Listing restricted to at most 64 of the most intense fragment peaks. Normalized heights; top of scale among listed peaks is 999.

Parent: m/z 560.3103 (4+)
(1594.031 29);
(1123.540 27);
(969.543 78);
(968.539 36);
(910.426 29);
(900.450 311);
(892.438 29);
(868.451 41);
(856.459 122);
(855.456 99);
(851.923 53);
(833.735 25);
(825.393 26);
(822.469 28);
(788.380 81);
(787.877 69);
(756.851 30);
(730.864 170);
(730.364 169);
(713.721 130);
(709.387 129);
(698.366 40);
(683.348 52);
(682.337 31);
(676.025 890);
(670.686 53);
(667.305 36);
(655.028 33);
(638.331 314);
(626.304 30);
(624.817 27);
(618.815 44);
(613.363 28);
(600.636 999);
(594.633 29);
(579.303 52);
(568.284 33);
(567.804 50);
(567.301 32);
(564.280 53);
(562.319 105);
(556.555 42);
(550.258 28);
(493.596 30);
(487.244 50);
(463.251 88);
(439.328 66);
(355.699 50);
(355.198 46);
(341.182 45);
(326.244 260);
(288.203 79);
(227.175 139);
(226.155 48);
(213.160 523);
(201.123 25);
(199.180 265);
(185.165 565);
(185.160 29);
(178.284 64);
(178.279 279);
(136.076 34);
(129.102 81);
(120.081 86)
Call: VLLIPKDPNDDKNVIM[Oxidation]EIR
Conf.: very high, 99%
Modifications: oxidation on M16
Calculated mass: 2237.2090 Da
Precursor error: +1.4 ppm
Bonds covered: 11 of 18
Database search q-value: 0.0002
Source protein: Peptide chain release factor 1 (prfA, P45872)
Protein's organism: Bacillus subtilis
Order taken from the database: P8-N9, D11-I15, M16-E17, I18-R19
Marked peaks: 185.17 [a2], 199.18 [int. LL-CO], 213.16 [b2], 226.16 [int. PK], 227.18 [int. LL], 288.20 [y2], 326.24 [b3], 341.18 [int. PKD], 439.33 [b4], 487.24 [y12³⁺], 564.28 [y4], 567.30 [y9²⁺], 568.28 [y14³⁺], 600.64 [y15³⁺], 613.36 [y5-CH4SO], 624.82 [y10²⁺], 638.33 [y16³⁺], 667.31 [int. PKDPND], 676.03 [y17³⁺], 698.37 [y12-CH4SO²⁺], 713.72 [y18³⁺], 730.36 [y12²⁺], 730.86 [y12²⁺ iso1], 787.88 [y13²⁺], 788.38 [y13²⁺ iso1], 851.92 [y14²⁺], 868.45 [y15-CH4SO²⁺], 900.45 [y15²⁺]

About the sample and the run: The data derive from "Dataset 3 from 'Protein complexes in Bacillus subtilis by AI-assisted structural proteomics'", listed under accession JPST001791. Derived from Bacillus subtilis subsp. subtilis str. 168. Sample conditions: strain: 168; material: cells, soluble proteome; treatment: in-cell crosslinking with DSSO; extract: crosslinked peptides enriched by cation exchange and size exclusion chromatography. enzyme=trypsin. The experiment used Orbitrap Fusion Lumos as its mass spectrometer.